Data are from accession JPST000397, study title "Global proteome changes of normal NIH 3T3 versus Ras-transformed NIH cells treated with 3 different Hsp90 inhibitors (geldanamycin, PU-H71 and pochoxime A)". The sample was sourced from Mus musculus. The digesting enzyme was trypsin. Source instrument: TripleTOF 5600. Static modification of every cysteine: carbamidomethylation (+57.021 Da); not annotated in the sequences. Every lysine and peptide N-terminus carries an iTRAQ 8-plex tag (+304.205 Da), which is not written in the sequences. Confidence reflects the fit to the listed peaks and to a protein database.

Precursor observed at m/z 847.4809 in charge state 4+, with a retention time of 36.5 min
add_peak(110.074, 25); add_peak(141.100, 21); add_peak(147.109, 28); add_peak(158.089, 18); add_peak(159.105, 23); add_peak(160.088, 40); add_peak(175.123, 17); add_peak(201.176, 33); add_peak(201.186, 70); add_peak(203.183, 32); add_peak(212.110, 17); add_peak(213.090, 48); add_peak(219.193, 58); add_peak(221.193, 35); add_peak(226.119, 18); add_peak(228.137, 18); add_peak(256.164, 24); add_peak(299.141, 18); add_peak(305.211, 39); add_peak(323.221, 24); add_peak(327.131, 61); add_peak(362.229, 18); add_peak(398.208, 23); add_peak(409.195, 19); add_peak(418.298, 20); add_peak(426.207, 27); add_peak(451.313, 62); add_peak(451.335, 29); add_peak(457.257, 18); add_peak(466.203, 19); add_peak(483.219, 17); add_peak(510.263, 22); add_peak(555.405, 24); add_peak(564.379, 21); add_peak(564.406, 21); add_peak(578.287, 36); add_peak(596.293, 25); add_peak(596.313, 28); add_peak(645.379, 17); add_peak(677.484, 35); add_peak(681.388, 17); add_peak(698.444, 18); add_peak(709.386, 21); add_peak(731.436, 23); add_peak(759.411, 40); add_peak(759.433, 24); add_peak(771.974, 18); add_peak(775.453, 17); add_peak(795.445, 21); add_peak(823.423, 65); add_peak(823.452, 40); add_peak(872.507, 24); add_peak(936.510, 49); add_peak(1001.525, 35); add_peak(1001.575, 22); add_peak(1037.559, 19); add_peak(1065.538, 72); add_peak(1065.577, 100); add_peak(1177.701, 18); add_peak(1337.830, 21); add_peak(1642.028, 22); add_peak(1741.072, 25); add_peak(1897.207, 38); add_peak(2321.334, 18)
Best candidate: GM[+15.9949]SLNLEPDNVGVVVFGNDKLIK, very high, 99%
Molecular formula: C130[13C]21H252N37[15N]3O44S
Error: -3.0 ppm
Cleavages seen: 15 of 22
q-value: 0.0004
From protein: ATP synthase F(1) complex subunit alpha, mitochondrial (Atp5f1a, Q03265)
Residues: 104-126
Protein's organism: Mus musculus
Precursor neutral mass: 3385.894 Da
Order taken from the database: M2-S3, P8-V11, G12-V13, G17-D19
Fragment annotation:
add_peak(110.074, 25) ?; add_peak(141.100, 21) ?; add_peak(147.109, 28) ?; add_peak(158.089, 18) ?; add_peak(159.105, 23) ?; add_peak(160.088, 40) ?; add_peak(175.123, 17) ?; add_peak(201.176, 33) ?; add_peak(201.186, 70) ?; add_peak(203.183, 32) ?; add_peak(212.110, 17) ?; add_peak(213.090, 48) ?; add_peak(219.193, 58) ?; add_peak(221.193, 35) ?; add_peak(226.119, 18) ?; add_peak(228.137, 18) ?; add_peak(256.164, 24) int VGV; add_peak(299.141, 18) ?; add_peak(305.211, 39) whole tag; add_peak(323.221, 24) ?; add_peak(327.131, 61) int PDN; add_peak(362.229, 18) b1; add_peak(398.208, 23) ?; add_peak(409.195, 19) ?; add_peak(418.298, 20) ?; add_peak(426.207, 27) ?; add_peak(451.313, 62) y1; add_peak(451.335, 29) ?; add_peak(457.257, 18) ?; add_peak(466.203, 19) ?; add_peak(483.219, 17) int PDNVG; add_peak(510.263, 22) ?; add_peak(555.405, 24) y4^2+; add_peak(564.379, 21) ?; add_peak(564.406, 21) y2; add_peak(578.287, 36) b3-H2O; add_peak(596.293, 25) b3; add_peak(596.313, 28) ?; add_peak(645.379, 17) ?; add_peak(677.484, 35) y3; add_peak(681.388, 17) a4; add_peak(698.444, 18) y7^2+; add_peak(709.386, 21) b4; add_peak(731.436, 23) ?; add_peak(759.411, 40) ?; add_peak(759.433, 24) b5-CH4SO; add_peak(771.974, 18) y8^2+; add_peak(775.453, 17) ?; add_peak(795.445, 21) ?; add_peak(823.423, 65) b5; add_peak(823.452, 40) ?; add_peak(872.507, 24) b6-CH4SO; add_peak(936.510, 49) b6; add_peak(1001.525, 35) ?; add_peak(1001.575, 22) ?; add_peak(1037.559, 19) a7; add_peak(1065.538, 72) b7; add_peak(1065.577, 100) ?; add_peak(1177.701, 18) ?; add_peak(1337.830, 21) ?; add_peak(1642.028, 22) y9; add_peak(1741.072, 25) y10; add_peak(1897.207, 38) y12; add_peak(2321.334, 18) ?